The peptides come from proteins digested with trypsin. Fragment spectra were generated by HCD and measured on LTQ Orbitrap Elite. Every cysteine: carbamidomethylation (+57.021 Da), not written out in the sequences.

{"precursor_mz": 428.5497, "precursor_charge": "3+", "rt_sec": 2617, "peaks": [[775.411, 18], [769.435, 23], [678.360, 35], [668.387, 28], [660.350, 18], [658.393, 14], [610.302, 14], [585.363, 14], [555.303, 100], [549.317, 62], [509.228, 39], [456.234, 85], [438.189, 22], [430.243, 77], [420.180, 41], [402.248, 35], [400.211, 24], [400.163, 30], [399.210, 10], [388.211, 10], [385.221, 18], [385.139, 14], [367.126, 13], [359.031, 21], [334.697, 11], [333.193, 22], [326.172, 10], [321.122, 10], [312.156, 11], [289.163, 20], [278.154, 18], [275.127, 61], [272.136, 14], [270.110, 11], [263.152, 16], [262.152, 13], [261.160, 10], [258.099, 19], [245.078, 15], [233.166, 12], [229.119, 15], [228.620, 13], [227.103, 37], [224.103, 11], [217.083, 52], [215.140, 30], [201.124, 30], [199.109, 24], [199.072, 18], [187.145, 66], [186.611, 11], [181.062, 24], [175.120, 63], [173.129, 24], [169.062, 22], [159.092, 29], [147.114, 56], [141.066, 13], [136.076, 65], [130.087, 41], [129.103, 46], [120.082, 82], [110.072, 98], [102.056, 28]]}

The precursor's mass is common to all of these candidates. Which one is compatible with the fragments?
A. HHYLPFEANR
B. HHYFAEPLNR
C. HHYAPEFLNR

Pick C, HHYAPEFLNR. Matches among the b and y ions: 4 for A, 5 for B and 10 for C.

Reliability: 99%
Peak assignments:
  175.12 y1 +R
  289.16 y2 +N
  402.25 y3 +L
  549.32 y4 +F
  678.36 y5 +E
  775.41 y6 +P
  388.21 y6 2+
  275.13 b2 +HH
  438.19 b3 +Y
  509.23 b4 +A
  272.14 y2-NH3
  385.22 y3-NH3
  660.35 y5-H2O
  420.18 b3-H2O
  102.06 imm(E)
  110.07 imm(H)
  120.08 imm(F)
  136.08 imm(Y)
Another precursor seems to contribute: EGTDLTIVGHSR, 3+, precursor 428.89. Ions: y2 262.15, y3 399.21, y4 456.23, y5 555.30, y6 668.39, y7 769.44